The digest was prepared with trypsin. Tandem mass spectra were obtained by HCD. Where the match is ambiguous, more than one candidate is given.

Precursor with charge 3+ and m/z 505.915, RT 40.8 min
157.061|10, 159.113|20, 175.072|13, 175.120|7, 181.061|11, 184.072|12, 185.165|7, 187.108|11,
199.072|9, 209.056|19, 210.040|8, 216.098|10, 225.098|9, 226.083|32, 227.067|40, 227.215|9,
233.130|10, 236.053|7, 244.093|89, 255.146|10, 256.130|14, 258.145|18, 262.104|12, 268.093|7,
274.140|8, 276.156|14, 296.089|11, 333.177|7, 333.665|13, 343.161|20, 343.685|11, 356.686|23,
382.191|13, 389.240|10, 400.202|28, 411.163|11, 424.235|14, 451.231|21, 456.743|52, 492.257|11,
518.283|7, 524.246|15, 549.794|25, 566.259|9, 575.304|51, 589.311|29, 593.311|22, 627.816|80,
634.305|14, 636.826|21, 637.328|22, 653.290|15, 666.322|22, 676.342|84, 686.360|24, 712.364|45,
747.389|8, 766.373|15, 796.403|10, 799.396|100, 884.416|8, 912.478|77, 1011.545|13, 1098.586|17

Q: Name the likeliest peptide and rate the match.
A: DQSSSVLSHGELEK (confidence 0.99)

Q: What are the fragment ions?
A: SS-H2O internal 157.061 | SV-CO internal 159.113 | SS internal 175.072 | SV internal 187.108 | a2 216.098 | SH internal 225.098 | b2-H2O 226.083 | b2-NH3 227.067 | b2 244.093 | SSV-H2O internal 256.130 | y2-H2O 258.145 | SSS internal 262.104 | SSV internal 274.140 | y2 276.156 | y6²⁺ 356.686 | y3 389.240 | y7²⁺ 400.202 | SHGE internal 411.163 | y8²⁺ 456.743 | y4 518.283 | y10²⁺ 549.794 | y5 575.304 | y11²⁺ 593.311 | y12-H2O²⁺ 627.816 | y12²⁺ 636.826 | y12²⁺ 13C 637.328 | y6 712.364 | y7 799.396 | y8 912.478 | y9 1011.545 | y10 1098.586

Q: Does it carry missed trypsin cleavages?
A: The peptide contains none.